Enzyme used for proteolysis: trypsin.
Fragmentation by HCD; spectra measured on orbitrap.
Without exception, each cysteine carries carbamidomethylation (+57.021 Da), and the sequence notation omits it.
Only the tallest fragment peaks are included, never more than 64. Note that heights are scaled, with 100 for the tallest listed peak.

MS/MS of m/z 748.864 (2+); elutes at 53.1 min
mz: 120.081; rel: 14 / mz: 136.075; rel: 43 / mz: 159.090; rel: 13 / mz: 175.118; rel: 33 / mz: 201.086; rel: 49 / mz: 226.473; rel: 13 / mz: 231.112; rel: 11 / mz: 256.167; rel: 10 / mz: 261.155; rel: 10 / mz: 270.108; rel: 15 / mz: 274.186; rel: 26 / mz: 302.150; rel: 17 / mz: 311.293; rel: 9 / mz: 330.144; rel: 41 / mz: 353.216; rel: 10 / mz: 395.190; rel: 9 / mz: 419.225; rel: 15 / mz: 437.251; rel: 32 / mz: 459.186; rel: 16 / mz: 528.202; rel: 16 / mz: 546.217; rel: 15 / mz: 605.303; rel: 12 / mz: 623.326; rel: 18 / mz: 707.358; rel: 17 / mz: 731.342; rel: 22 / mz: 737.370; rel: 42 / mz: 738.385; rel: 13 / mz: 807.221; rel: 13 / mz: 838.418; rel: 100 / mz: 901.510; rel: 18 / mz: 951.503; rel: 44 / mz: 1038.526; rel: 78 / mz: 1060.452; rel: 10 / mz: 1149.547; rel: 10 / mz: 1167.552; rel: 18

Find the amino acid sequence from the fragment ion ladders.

Precursor m/z 748.864 at 2+ works out to 1495.713 Da neutral mass.

In the y series, reading runs from the C-terminus and begins at water plus a proton (19.018):
y1 175.118: +156.100 = R
y2 274.186: +99.068 = V
y3 437.251: +163.065 = Y
y4 623.326: +186.075 = W
y5 737.370: +114.044 = N
y6 838.418: +101.048 = T
y7 951.503: +113.085 = L/I
y8 1038.526: +87.023 = S
End of the y ladder to MH+: 458.19 = an unresolved gap

b series, reading in from the N-terminus, initial value a proton (1.007):
b? 330.144: +329.137 = an unresolved gap
b? 459.186: +129.042 = E
b? 546.217: +87.031 = S

Together the steps give (329.137 Da)ESLTNWYVR, with each open stretch written as its mass. L = Leu or Ile.

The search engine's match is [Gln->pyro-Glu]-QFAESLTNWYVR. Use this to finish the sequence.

The gap of 329.137 is [Gln->pyro-Glu]-QFA, calculated 329.138.
Total: 1495.710 Da calculated, 1495.713 Da from the precursor.

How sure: 99%
Fragment matches:
ion	m/z
y1	175.118
y2	274.186
y3	437.251
y4	623.326
y5	737.370
y6	838.418
y7	951.503
y8	1038.526
b3	330.144
b4	459.186
b5	546.217
b5-H2O	528.202
a2	231.112
a3	302.150
internal AE	201.086
imm. F	120.081
imm. Y	136.075
imm. W	159.090